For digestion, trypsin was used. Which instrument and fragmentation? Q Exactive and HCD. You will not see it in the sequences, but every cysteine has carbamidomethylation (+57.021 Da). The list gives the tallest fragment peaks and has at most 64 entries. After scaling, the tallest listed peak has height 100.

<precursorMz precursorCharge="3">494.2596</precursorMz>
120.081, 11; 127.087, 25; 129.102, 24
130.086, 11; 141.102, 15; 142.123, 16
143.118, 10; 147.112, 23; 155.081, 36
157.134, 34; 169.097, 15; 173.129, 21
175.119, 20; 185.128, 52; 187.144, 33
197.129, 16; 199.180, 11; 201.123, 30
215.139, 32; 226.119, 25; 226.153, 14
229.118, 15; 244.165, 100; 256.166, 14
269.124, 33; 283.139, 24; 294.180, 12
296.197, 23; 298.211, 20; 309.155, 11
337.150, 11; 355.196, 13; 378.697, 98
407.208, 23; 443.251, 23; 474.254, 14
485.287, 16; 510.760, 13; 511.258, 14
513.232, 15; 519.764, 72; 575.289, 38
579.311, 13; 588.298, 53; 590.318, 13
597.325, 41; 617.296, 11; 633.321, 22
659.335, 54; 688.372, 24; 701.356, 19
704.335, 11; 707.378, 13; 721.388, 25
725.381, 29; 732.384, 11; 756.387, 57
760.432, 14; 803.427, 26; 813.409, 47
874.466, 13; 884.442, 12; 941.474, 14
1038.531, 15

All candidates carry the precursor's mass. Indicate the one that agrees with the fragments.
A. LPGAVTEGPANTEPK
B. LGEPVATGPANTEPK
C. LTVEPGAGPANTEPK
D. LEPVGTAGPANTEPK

Option C: LTVEPGAGPANTEPK. Number of matched b and y ions: 10 for A, 10 for B, 16 for C and 12 for D.

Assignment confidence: 99%
Labelled peaks:
127.087  PG-CO internal
129.102  y1-H2O
130.086  y1-NH3
141.102  PA-CO internal
147.112  y1
155.081  PG internal
169.097  PA internal
173.129  TV-CO internal
187.144  a2
197.129  b2-H2O
201.123  TV internal
215.139  b2
226.119  PGA internal
226.153  y2-H2O
229.118  y4-NH3(2+)
244.165  y2
283.139  PAN internal
296.197  b3-H2O
355.196  y3-H2O
378.697  y7(2+)
407.208  y8(2+)
443.251  b4
474.254  y4
510.760  y11-H2O(2+)
511.258  y11-H2O(2+) M+1
513.232  PANTE internal
519.764  y11(2+)
579.311  b6-H2O
588.298  y5
597.325  b6
659.335  y6
707.378  b8-H2O
725.381  b8
756.387  y7
813.409  y8
884.442  y9
941.474  y10